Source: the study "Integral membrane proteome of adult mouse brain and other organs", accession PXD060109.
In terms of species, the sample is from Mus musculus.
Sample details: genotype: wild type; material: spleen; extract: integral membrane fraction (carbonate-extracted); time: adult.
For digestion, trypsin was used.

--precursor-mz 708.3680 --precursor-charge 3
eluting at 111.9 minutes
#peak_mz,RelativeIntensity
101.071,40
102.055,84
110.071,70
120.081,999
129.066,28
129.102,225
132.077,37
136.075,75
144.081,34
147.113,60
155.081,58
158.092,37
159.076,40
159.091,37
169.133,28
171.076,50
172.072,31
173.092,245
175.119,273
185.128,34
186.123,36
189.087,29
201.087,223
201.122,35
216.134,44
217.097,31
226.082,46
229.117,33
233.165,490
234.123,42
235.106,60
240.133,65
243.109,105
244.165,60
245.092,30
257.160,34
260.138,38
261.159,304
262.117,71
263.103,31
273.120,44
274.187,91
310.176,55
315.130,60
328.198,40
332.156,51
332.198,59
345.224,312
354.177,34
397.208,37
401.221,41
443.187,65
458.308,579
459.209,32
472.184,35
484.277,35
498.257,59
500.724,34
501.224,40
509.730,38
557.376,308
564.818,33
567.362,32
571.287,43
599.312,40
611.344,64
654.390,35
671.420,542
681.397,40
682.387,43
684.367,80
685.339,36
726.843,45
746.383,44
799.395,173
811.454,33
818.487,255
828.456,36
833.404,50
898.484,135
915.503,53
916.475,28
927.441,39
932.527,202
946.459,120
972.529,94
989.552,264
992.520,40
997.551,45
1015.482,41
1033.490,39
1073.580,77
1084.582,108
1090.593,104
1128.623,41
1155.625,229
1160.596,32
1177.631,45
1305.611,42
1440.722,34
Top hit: AENQKLDFSTGNFNVLAVR
Est. probability: 0.99
Other possibilities: none found
Calculated monoisotopic mass: 2122.0807 Da | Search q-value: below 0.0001 | Source protein: Translocating chain-associated membrane protein 1 (Tram1, Q91V04) | Organism: Mus musculus | Measured neutral mass: 2122.082 Da | Order not shown by the fragments: A1-E2
Matched peaks:
- 101.071: imm Q
- 102.055: imm E
- 120.081: imm F
- 158.092: y1-NH3
- 159.076: internal TG
- 171.076: internal ST-H2O
- 172.072: internal GN
- 173.092: a2
- 175.119: y1
- 185.128: internal LA
- 189.087: internal ST
- 201.087: b2
- 201.122: internal LD-CO
- 217.097: internal FS-H2O
- 229.117: internal LD
- 234.123: internal NF-CO
- 235.106: internal FS
- 243.109: internal NQ
- 257.160: y2-NH3
- 262.117: internal NF
- 263.103: internal DF
- 273.120: internal TGN
- 274.187: y2
- 315.130: b3
- 328.198: y3-NH3
- 345.224: y3
- 443.187: b4
- 458.308: y4
- 557.376: y5
- 571.287: b5
- 654.390: y6-NH3
- 671.420: y6
- 684.367: b6
- 726.843: b13 2+
- 799.395: b7
- 818.487: y7
- 915.503: y8-NH3
- 932.527: y8
- 946.459: b8
- 972.529: y9-NH3
- 989.552: y9
- 1015.482: b9-H2O
- 1033.490: b9
- 1073.580: y10-NH3
- 1090.593: y10
- 1160.596: y11-NH3
- 1177.631: y11
- 1305.611: b12